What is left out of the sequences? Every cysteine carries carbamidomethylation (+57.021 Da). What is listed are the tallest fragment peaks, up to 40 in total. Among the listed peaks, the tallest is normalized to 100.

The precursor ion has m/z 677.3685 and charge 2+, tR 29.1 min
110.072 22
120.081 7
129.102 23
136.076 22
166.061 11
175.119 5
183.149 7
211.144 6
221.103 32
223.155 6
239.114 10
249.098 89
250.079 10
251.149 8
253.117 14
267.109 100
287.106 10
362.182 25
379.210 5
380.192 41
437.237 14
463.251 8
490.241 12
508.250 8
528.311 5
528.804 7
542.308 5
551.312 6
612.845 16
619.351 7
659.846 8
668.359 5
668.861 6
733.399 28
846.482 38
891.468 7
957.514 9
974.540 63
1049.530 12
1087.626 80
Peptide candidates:
- EHLQLNRPIYA (prob. 0.99)
Modified residues: none
Elemental formula: C61H96N18O17
Monoisotopic mass: 1352.7201 Da
Error: +1.7 ppm
Intensity explained: 83%
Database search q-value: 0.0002
Source protein: Methionine adenosyltransferase (metK, A0A0H3C5U2)
Protein positions: 364-374
Protein's organism: Caulobacter vibrioides
Cleavage: one end was not made by the enzyme
Marked peaks: 110.07 Imm-H, 136.08 Imm-Y, 183.15 internal-PI-CO, 211.14 internal-PI, 223.16 internal-HL-CO, 239.11 a2, 249.10 b2-H2O, 251.15 internal-HL, 253.12 y2, 267.11 b2, 362.18 b3-H2O, 379.21 internal-HLQ, 380.19 b3, 437.24 b7-H2O²⁺, 463.25 y4, 490.24 b4-H2O, 508.25 b4, 542.31 b9-H2O²⁺, 551.31 b9²⁺, 612.85 y10²⁺, 619.35 y5, 668.36 precursor-H2O²⁺, 668.86 precursor-H2O²⁺ isotope, 733.40 y6, 846.48 y7, 957.51 y8-NH3, 974.54 y8, 1087.63 y9

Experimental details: The sample material stems from Caulobacter vibrioides. The sample: strain: NA1000 derivative; material: cells; extract: anti-FLAG co-immunoprecipitation after formaldehyde crosslinking. Enzyme used for proteolysis: trypsin. Peptides were fragmented with HCD and the spectra were recorded on Q Exactive Plus.